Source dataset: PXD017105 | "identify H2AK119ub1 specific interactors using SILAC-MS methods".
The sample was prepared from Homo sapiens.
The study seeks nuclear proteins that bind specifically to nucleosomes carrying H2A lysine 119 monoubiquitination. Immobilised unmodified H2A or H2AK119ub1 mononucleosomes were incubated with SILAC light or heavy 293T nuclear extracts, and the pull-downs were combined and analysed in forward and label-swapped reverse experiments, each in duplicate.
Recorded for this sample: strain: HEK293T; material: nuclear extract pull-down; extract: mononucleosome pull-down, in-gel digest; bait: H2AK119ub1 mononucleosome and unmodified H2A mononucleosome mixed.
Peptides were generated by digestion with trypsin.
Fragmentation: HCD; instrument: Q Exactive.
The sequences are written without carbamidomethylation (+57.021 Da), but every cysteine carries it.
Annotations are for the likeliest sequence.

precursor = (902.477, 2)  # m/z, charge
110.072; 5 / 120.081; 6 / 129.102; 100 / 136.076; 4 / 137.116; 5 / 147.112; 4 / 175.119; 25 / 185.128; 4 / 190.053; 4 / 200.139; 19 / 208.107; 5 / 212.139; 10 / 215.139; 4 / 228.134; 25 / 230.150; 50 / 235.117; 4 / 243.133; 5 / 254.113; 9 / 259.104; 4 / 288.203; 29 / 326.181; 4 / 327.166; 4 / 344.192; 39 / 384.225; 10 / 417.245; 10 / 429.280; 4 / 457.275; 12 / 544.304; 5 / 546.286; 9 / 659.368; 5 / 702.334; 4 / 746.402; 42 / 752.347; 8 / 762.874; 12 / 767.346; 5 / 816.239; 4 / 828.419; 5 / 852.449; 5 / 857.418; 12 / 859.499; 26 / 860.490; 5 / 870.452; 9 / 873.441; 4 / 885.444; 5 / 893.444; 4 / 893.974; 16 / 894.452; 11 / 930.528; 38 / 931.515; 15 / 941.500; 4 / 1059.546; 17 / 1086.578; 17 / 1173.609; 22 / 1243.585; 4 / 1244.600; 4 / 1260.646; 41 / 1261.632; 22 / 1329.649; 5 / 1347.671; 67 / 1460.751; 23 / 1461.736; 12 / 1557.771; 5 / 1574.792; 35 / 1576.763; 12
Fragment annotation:
* 175.119 = y1+
* 288.203 = y2+
* 417.245 = y3+
* 546.286 = y4+
* 659.368 = y5+
* 746.402 = y6+
* 859.499 = y7+
* 930.528 = y8+
* 1173.609 = y10+
* 1260.646 = y11+
* 1347.671 = y12+
* 1460.751 = y13+
* 1574.792 = y14+
* 230.150 = b2+
* 344.192 = b3+
* 457.275 = b4+
* 544.304 = b5+
* 1329.649 = y12-H2O+
* 1557.771 = y14-NH3+
* 212.139 = b2-H2O+
* 326.181 = b3-H2O+
* 327.166 = b3-NH3+
* 429.280 = a4+
* 893.974 = precursor-NH3++
* 185.128 = internal AI
* 200.139 = internal NL-CO
* 215.139 = internal LE-CO
* 228.134 = internal NL
* 243.133 = internal LE
Interpretation: TKNLSSNEAISLEEIR
P(correct): 99%
Also possible: n/a
Mods: none | Theoretical neutral mass: 1802.9374 Da | Intensity explained: 62% | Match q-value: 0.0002 | Species: Homo sapiens | Neutral mass: 1802.939 Da | Order not shown by the fragments: T1-K2, N7-E8